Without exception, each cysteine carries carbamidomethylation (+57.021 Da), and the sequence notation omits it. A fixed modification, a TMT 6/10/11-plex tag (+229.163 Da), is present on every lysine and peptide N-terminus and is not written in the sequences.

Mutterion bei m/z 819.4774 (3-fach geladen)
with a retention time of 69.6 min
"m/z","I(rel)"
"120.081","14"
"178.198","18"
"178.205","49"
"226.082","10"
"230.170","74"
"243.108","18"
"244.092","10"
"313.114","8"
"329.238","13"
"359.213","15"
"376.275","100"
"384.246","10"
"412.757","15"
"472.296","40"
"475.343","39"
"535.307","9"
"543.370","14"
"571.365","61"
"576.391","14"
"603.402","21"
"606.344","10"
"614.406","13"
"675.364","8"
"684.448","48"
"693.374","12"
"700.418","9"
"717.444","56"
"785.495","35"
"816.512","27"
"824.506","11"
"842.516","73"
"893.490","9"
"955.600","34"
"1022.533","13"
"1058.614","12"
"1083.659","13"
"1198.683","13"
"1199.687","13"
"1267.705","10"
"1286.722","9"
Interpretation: ELVLTGLQDSLNQVNQVK [0.99]
Chemical formula: C102[13C]8H188N26[15N]2O34 | Calculated monoisotopic mass: 2455.4052 Da | Error: +2.1 ppm | Intensity explained: 76% | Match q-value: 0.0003 | Source protein: CAP-Gly domain-containing linker protein 1 (Clip1, Q922J3) | Position in protein: 782-799 | Taxon: Mus musculus | Order not shown by the fragments: S10-L11, N12-Q13
What each peak is:
- 230.17: intact tag
- 243.11: int NQ
- 244.09: int QD
- 359.21: b1
- 376.28: y1
- 472.30: b2
- 475.34: y2
- 543.37: a3
- 571.37: b3
- 603.40: y3
- 684.45: b4
- 700.42: y4-NH3
- 717.44: y4
- 785.50: b5
- 816.51: y5
- 824.51: b6-H2O
- 842.52: b6
- 955.60: b7
- 1058.61: y7
- 1083.66: b8
- 1198.68: b9
- 1199.69: b9 13C
- 1267.71: b10-H2O

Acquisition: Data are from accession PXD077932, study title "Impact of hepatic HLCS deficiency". organism=Mus musculus. Sample details: run type: fraction series; material: liver; genotype: Hlcs floxed; time: 24 h fasted; tmt mix: eGFP-injected control and iCre-injected Hlcs liver knockout; fraction: 11. Digestion was done with trypsin. Setup: Orbitrap Fusion Lumos, HCD.